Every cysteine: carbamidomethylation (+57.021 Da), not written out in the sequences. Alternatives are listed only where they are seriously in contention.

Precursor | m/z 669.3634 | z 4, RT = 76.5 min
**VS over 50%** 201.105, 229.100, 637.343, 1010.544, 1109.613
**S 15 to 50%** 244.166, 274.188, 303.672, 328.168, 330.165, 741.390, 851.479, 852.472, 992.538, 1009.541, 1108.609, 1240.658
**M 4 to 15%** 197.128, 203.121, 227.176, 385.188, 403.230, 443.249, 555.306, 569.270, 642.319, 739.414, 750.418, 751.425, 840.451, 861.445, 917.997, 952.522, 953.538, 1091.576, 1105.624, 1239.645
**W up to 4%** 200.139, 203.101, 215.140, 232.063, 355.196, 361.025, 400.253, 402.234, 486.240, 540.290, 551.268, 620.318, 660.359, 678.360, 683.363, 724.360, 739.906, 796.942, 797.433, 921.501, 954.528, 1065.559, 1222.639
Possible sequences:
* VKNGQDVVLEDGTTIIAKDYISAPK - probable
Mods: none
Formula: C118H196N30O40
Error: +0.7 ppm
Bonds covered: 10 of 24
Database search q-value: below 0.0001
Source protein: Ribonuclease Z (rnz, Q8DT90)
Position in protein: 182-206
Residues whose order the peaks leave open: V1-D6, E10-D11, G12-I15, K18-I21, S22-A23, P24-K25
Peak labels: y(2) (244.166); y(4) (402.234); b(6) (642.319); b(7)-NH3 (724.360); y(14)++ (739.414); b(7) (741.390); b(8) (840.451); y(16)++ (861.445); y(17)++ (917.997); y(8) (921.501); b(9) (953.538); y(9) (992.538); b(10)-NH3 (1065.559); y(10) (1105.624)

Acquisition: Taxonomy: Streptococcus mutans serotype C. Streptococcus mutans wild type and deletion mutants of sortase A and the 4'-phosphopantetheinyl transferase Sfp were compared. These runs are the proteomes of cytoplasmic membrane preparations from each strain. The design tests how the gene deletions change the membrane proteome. Conditions of this sample: material: cytoplasmic membrane; medium: Terleckyj defined medium; genotype: wild type. Digestion enzyme: trypsin. Measured on Q Exactive HF.